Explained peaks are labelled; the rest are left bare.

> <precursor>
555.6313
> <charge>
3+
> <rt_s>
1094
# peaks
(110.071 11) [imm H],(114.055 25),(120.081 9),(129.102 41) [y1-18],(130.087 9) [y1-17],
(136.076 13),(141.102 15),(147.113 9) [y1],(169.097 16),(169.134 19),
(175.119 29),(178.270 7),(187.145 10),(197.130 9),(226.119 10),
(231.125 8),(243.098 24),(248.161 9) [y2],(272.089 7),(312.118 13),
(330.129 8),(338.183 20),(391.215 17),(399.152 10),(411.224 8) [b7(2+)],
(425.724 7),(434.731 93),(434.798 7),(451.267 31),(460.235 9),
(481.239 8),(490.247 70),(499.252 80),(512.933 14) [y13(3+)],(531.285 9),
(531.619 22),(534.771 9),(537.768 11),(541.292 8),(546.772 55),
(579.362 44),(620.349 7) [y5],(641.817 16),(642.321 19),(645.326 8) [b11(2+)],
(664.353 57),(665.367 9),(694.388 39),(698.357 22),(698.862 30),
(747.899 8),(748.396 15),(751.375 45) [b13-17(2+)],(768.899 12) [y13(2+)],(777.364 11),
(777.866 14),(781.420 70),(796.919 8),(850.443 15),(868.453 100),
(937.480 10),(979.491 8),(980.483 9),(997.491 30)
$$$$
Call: KHEILEASHMIQTK, good, 90%
Modified residues: none; Theoretical neutral mass: 1663.8716 Da; Matched intensity: 12%; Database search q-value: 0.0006; Protein match: Progesterone-induced-blocking factor 1 (PIBF1, Q8WXW3); Protein's organism: Homo sapiens; Stretches of unproven order: H2-A7, S8-H9, M10-I11

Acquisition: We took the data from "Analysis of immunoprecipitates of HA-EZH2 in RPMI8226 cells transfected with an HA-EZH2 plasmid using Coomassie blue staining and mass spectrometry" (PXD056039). The sample derives from Homo sapiens. Sample details: strain: RPMI8226; material: myeloma cell line immunoprecipitate; genotype: transfected with HA-EZH2 plasmid; treatment: anti-HA immunoprecipitation (bait HA-EZH2); extract: anti-HA immunoprecipitate, SDS-PAGE gel band, trypsin digest. enzyme=trypsin. The spectra come from LTQ Orbitrap, and fragmentation was by HCD.